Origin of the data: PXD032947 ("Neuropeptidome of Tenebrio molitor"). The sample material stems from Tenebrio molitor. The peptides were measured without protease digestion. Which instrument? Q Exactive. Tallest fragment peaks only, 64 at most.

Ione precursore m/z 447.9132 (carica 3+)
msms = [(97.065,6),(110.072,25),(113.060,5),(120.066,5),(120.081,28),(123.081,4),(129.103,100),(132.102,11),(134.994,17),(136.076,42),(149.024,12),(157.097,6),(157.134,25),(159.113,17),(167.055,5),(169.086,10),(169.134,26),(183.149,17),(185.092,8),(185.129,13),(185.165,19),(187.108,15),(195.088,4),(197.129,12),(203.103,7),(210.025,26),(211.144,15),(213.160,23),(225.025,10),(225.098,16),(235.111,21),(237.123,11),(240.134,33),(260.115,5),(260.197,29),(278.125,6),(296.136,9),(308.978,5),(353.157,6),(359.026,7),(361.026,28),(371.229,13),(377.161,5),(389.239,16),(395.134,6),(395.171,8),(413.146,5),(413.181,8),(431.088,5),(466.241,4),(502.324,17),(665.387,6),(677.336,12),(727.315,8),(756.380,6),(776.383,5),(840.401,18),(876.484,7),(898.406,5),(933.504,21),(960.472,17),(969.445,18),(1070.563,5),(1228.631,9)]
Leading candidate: LASHGPNYLEKL [high, 99%]
Molecular formula: C61H96N16O18 | Precursor mass error: +6.6 ppm | Share of listed intensity explained: 32% | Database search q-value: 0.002 | Stretches of unproven order: P6-N7
Ions assigned: 110.072 Imm-H; 132.102 y(1); 136.076 Imm-Y; 157.134 a(2); 185.129 b(2); 260.197 y(2); 278.125 int ASH-H2O; 296.136 int ASH; 353.157 int ASHG; 371.229 y(3)-H2O; 389.239 y(3); 466.241 b(5); 502.324 y(4); 665.387 y(5); 677.336 b(7); 840.401 b(8); 876.484 y(7); 933.504 y(8); 1070.563 y(9); 1228.631 y(11)